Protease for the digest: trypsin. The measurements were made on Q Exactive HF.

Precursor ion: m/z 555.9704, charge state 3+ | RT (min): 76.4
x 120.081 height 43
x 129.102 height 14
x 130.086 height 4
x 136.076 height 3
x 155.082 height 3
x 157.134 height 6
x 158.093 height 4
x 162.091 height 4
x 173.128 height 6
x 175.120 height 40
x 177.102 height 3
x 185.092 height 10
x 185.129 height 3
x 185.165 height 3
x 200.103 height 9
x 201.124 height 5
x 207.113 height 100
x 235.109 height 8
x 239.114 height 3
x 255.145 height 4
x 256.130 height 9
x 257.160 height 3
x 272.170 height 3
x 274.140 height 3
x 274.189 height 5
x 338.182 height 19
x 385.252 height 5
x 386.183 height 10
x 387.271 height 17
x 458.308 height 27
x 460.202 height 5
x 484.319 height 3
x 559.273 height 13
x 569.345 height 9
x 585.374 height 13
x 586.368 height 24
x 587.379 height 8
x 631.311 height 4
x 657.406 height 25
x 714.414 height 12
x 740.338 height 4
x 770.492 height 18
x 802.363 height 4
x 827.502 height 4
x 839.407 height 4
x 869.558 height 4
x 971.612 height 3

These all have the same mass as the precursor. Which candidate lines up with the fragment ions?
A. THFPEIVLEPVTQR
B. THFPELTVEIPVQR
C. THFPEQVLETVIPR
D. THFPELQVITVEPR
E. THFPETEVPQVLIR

C, which is THFPEQVLETVIPR. For the b and y ions, the match counts are 3 for A, 3 for B, 11 for C, 5 for D and 3 for E.

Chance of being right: 99%
Ions assigned: y1 = 175.120, y2 = 272.170, y3 = 385.252, y4 = 484.319, y5 = 585.374, y6 = 714.414, y7 = 827.502, b2 = 239.114, b3 = 386.183, b6 = 740.338, b7 = 839.407, y1-NH3 = 158.093, y2-NH3 = 255.145, imm(F) = 120.081